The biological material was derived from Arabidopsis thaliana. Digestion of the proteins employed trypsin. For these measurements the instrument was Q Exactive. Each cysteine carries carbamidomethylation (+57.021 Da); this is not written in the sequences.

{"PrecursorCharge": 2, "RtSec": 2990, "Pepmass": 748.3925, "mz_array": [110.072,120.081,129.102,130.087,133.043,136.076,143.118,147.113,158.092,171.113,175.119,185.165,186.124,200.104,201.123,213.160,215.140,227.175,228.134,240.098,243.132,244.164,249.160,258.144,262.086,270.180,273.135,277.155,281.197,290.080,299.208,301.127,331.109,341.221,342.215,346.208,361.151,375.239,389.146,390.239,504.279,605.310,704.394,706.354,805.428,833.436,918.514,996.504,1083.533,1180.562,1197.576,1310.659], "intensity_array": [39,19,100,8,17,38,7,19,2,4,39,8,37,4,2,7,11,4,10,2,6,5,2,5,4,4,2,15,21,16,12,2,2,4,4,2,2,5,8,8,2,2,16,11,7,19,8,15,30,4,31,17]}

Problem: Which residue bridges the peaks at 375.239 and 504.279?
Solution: With a residue mass of 129.043, glutamate (E) matches the gap of 129.040.

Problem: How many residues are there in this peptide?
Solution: Length: 13 residues.

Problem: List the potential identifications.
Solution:
1. GKLNSYESLELSR | confident

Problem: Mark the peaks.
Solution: 175.119 -> y1 +R, 375.239 -> y3 +LS, 504.279 -> y4 +E, 704.394 -> y6 +SL, 833.436 -> y7 +E, 996.504 -> y8 +Y, 1083.533 -> y9 +S, 1197.576 -> y10 +N, 1310.659 -> y11 +L, 186.124 -> b2 +GK, 299.208 -> b3 +L, 158.092 -> y1-17, 281.197 -> b3-18, 201.123 -> internal SL, 215.140 -> internal LE-28, 228.134 -> internal LN, 243.132 -> internal LE, 136.076 -> Y immonium
Probable co-eluting peptide: STCEVLVTMQAQK (2+, m/z 747.87): 147.113 -> y1, 346.208 -> y3, 605.310 -> y5, 706.354 -> y6, 805.428 -> y7, 918.514 -> y8